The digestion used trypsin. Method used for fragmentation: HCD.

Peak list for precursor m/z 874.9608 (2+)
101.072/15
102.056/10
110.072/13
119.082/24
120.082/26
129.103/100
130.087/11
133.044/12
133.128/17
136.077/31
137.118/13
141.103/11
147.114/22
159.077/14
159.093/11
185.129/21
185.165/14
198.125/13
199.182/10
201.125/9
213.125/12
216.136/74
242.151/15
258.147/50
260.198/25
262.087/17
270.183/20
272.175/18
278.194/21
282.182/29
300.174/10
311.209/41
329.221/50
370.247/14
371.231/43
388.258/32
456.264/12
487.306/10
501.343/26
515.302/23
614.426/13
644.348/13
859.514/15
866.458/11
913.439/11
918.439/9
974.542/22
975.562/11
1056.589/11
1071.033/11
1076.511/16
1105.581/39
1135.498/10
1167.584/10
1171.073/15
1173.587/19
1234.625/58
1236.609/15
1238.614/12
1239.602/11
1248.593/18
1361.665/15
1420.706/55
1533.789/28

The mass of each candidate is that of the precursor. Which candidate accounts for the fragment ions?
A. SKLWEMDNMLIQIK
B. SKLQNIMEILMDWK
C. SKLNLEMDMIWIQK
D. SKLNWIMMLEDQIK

The answer is A, SKLWEMDNMLIQIK. b and y ions with a match: 18 for A, 5 for B, 7 for C and 8 for D.

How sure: almost certain
Annotated peaks: 129.103 = y1-H2O; 216.136 = b2; 1234.625 = y10; 1420.706 = y11; 329.221 = b3; 371.231 = y3-NH3; 311.209 = b3-H2O; 1105.581 = y9; 388.258 = y3; 1533.789 = y12; 501.343 = y4; 260.198 = y2; 515.302 = b4; 147.114 = y1; 974.542 = y8; 1248.593 = b10; 272.175 = int LW-CO; 101.072 = imm Q; 1361.665 = b11; 859.514 = y7; 242.151 = int IQ; 370.247 = y3-H2O; 644.348 = b5; 198.125 = b2-H2O; 614.426 = y5; 159.093 = imm W; 866.458 = p-NH3(2+); 130.087 = y1-NH3; 1135.498 = b9; 102.056 = imm E; 300.174 = int LW; 487.306 = a4